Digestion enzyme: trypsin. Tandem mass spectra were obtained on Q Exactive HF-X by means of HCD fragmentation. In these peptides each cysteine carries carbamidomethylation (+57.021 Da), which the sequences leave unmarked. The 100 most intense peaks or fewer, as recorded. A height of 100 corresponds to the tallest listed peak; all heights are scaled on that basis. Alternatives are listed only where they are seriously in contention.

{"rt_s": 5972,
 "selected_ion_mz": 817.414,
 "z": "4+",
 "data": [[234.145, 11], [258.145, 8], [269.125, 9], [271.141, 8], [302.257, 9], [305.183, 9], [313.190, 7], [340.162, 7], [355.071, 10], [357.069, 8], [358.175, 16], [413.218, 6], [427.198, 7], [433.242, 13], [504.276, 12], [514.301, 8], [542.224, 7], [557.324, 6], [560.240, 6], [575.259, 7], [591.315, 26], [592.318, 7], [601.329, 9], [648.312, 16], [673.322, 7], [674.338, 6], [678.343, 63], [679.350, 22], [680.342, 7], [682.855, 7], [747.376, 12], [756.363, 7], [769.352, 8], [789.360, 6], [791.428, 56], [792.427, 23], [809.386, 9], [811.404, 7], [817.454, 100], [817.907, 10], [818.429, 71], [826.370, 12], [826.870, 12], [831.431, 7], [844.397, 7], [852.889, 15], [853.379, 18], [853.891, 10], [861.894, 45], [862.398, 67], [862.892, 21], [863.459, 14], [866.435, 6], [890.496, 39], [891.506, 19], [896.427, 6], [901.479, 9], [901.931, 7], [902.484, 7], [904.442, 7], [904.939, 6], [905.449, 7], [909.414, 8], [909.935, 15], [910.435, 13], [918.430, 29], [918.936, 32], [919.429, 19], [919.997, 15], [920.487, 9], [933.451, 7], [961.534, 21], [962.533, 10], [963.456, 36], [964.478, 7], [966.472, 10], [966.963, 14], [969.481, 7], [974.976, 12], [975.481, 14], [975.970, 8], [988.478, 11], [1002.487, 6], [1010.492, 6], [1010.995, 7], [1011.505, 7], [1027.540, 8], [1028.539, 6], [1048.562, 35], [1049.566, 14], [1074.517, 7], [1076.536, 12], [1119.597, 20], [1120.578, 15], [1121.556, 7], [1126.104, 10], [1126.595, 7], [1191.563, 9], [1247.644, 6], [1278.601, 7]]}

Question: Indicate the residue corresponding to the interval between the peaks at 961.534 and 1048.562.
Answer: The separation is 87.028, consistent with serine (S) at residue mass 87.032.

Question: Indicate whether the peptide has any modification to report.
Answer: Yes, record oxidation on M5.

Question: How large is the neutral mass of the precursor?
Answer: By the relation M = (m/z − 1.00728) × 4, M is 3265.627 Da.

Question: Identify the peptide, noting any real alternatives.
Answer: SSNTM(+15.99)LFSDRPADVNALIAQASAVLSSAGAASK [0.99]

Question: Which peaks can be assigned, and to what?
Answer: 234.145 = y2; 305.183 = y3; 433.242 = y5; 504.276 = y6; 591.315 = y7; 678.343 = y8; 791.428 = y9; 890.496 = y10; 961.534 = y11; 1048.562 = y12; 1119.597 = y13; 1247.644 = y14; 769.352 = b14++; 826.370 = b15++; 861.894 = b16++; 918.430 = b17++; 974.976 = b18++; 1010.492 = b19++; 1074.517 = b20++; 1126.104 = y24-NH3++; 852.889 = b16-H2O++; 853.379 = b16-NH3++; 909.414 = b17-H2O++; 909.935 = b17-NH3++; 966.472 = b18-NH3++; 258.145 = int SAV; 271.141 = int AQA; 313.190 = int IAQ; 358.175 = int AQAS; 592.318 = y7 13C; 679.350 = y8 13C; 792.427 = y9 13C; 826.870 = b15++ 13C; 862.398 = b16++ 13C; 862.892 = b16++ 13C2; 891.506 = y10 13C; 910.435 = b17-NH3++ 13C; 918.936 = b17++ 13C; 962.533 = y11 13C; 975.481 = b18++ 13C; 1010.995 = b19++ 13C; 1011.505 = b19++ 13C2; 1049.566 = y12 13C

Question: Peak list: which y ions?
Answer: y2, y3, y5, y6, y7, y8, y9, y10, y11, y12, y13 and y14.